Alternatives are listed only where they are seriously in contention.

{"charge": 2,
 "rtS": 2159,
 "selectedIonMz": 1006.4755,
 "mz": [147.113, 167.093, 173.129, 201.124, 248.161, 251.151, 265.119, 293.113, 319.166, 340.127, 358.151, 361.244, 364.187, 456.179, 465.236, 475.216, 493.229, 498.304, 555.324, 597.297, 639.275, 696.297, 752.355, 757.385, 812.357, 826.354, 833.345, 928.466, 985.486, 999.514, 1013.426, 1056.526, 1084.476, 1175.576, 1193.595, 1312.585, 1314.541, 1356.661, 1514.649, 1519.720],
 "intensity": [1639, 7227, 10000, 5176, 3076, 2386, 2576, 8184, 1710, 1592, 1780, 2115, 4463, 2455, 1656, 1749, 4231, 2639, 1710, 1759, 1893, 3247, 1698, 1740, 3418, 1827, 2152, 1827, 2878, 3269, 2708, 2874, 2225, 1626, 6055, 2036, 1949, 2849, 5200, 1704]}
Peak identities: 147.11 y1 | 248.16 y2 | 361.24 y3 | 498.30 y4 | 928.47 y8 | 999.51 y9 | 1193.60 y10 | 597.30 y10^2+ | 1356.66 y11 | 1519.72 y12 | 201.12 b2 | 364.19 b3 | 493.23 b4 | 1013.43 b7 | 1084.48 b8 | 1312.59 b10 | 1514.65 b12 | 826.35 b13^2+ | 1175.58 y10-H2O | 475.22 b4-H2O | 173.13 a2 | 465.24 a4 | 251.15 internal HL | 265.12 internal YE-CO | 293.11 internal YE | 340.13 internal SDH | 358.15 internal YH(+57.02) | 456.18 internal YEY
Assignment: SIYEYYH(+57.02)ALDSDHLTK (prob. 80%)
Measured neutral mass: 2010.936 Da

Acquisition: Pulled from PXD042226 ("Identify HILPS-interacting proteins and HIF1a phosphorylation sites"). The biological material was derived from Homo sapiens. Experimental condition: material: in vitro kinase reaction (recombinant GST-HIF1a); treatment: kinase: PLK1 K82R (kinase-dead control). The protease here was trypsin. Spectra were acquired by HCD fragmentation; the instrument was Q Exactive.